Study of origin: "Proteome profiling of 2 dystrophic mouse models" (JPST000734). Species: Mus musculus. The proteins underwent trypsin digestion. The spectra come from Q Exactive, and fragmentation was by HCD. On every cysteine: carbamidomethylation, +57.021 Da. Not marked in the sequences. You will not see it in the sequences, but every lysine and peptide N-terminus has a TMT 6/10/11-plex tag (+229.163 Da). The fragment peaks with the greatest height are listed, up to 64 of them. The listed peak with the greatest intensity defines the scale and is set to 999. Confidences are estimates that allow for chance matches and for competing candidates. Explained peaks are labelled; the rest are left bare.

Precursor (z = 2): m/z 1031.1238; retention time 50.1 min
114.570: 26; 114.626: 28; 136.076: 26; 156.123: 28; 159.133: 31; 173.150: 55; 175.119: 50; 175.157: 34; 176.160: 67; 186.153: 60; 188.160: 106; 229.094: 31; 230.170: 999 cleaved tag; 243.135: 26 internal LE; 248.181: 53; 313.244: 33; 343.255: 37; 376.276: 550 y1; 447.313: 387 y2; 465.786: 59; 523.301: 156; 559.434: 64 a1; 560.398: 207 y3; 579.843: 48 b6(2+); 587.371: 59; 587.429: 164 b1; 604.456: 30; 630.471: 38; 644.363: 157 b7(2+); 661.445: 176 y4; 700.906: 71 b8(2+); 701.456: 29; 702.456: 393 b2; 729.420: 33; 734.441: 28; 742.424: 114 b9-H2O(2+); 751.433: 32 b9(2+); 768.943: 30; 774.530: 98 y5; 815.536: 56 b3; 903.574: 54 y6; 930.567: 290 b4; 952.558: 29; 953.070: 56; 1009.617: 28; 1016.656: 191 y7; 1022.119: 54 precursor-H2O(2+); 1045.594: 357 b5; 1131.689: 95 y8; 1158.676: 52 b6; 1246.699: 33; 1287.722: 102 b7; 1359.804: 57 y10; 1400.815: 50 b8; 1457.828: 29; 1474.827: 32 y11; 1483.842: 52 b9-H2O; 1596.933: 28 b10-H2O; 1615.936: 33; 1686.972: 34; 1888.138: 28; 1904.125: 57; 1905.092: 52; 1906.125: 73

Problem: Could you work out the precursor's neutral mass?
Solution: 2060.233 Da. Working: subtract the proton mass 1.00728 from the m/z, then multiply by 2.

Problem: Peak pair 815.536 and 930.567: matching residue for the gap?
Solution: A difference of 115.031 is observed; it matches aspartate (D), residue mass 115.027.

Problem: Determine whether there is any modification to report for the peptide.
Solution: No, none.

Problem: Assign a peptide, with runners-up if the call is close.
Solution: KDIDDLELTLAK, 99%

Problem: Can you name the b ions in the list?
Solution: b1, b2, b3, b4, b5, b6, b7, b8 and b9.